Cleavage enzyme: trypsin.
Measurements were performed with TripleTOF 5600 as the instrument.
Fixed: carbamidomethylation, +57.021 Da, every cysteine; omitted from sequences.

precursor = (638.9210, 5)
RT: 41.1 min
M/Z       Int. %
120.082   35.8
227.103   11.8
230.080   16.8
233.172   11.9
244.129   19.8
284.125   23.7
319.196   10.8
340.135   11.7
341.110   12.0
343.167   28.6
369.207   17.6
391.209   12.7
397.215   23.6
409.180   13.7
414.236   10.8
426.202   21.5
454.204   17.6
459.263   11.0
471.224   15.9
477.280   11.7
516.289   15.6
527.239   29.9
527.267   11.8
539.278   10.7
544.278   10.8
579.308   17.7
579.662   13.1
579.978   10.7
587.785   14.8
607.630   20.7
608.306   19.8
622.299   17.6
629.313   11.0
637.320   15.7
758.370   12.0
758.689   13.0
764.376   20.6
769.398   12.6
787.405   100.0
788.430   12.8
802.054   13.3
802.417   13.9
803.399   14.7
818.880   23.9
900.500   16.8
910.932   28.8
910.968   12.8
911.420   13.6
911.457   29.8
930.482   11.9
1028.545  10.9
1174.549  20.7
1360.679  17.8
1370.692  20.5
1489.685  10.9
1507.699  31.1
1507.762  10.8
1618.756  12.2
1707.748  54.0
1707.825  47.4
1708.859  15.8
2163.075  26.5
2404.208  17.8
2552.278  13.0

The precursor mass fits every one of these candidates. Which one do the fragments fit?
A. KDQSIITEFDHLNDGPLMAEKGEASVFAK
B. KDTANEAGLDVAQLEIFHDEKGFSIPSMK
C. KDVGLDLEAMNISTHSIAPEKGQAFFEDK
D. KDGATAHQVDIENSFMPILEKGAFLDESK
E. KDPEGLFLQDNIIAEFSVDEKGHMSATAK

Answer: E
b and y ions with a match: 2 for A, 3 for B, 3 for C, 2 for D and 23 for E.

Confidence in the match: 0.99
Assigned peaks:
immonium F	120.082
b2-NH3	227.103
b2	244.129
internal-PEG	284.125
y3	319.196
y5-H2O	459.263
b5	527.239
internal-PEGLF	544.278
y11²⁺	587.785
y17³⁺	607.630
y6	608.306
b11²⁺	629.313
y12²⁺	637.320
y21³⁺	764.376
b7-H2O	769.398
b7	787.405
y22³⁺	802.054
y15²⁺	818.880
b8	900.500
y17²⁺	910.932
y9	930.482
b9	1028.545
y11	1174.549
y13	1360.679
b12	1370.692
y14-H2O	1489.685
y14	1507.699
y15-H2O	1618.756
y16	1707.825
y20	2163.075
y22	2404.208